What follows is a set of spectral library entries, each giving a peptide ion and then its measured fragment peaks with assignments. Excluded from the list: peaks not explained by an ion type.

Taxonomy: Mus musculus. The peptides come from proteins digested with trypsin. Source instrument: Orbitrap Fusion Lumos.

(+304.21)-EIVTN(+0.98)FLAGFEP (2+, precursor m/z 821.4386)
1) 116.070 ... 0.23 = y1
2) 120.080 ... 0.71 = F immonium
3) 177.102 ... 0.21 = internal-GF-28
4) 185.128 ... 0.07 = internal-LA
5) 201.123 ... 0.05 = internal-VT
6) 205.097 ... 0.09 = internal-GF
7) 217.081 ... 0.09 = internal-TN(+0.98)
8) 227.102 ... 0.39 = y2-18
9) 242.149 ... 0.06 = internal-LAG
10) 249.123 ... 0.05 = internal-FE-28
11) 277.118 ... 0.10 = internal-FE
12) 305.214 ... 0.36 = whole tag
13) 334.139 ... 0.06 = internal-GFE
14) 406.261 ... 0.05 = a1
15) 434.256 ... 0.40 = b1
16) 519.345 ... 0.07 = a2
17) 547.340 ... 0.61 = b2
18) 618.411 ... 0.07 = a3
19) 646.407 ... 1.00 = b3
20) 729.445 ... 0.11 = b4-18
21) 747.455 ... 0.44 = b4
22) 862.482 ... 0.57 = b5
23) 981.556 ... 0.09 = a6
24) 991.539 ... 0.08 = b6-18
25) 1009.550 ... 0.55 = b6
26) 1122.634 ... 0.10 = b7
Estimated probability: 99%

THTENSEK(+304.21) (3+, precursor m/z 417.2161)
1) 110.071 ... 1.00 = H immonium
2) 211.118 ... 0.04 = a2
3) 221.102 ... 0.12 = b2-18
4) 239.113 ... 0.62 = b2
5) 305.213 ... 0.32 = whole tag
6) 322.150 ... 0.09 = b3-18
7) 340.160 ... 0.13 = b3
8) 451.191 ... 0.05 = b4-18
9) 451.318 ... 0.73 = y1
10) 469.202 ... 0.09 = b4
11) 562.347 ... 0.06 = y2-18
12) 580.360 ... 0.05 = y2
13) 583.243 ... 0.05 = b5
14) 652.265 ... 0.04 = b6-18
15) 670.274 ... 0.06 = b6
Estimated probability: 99%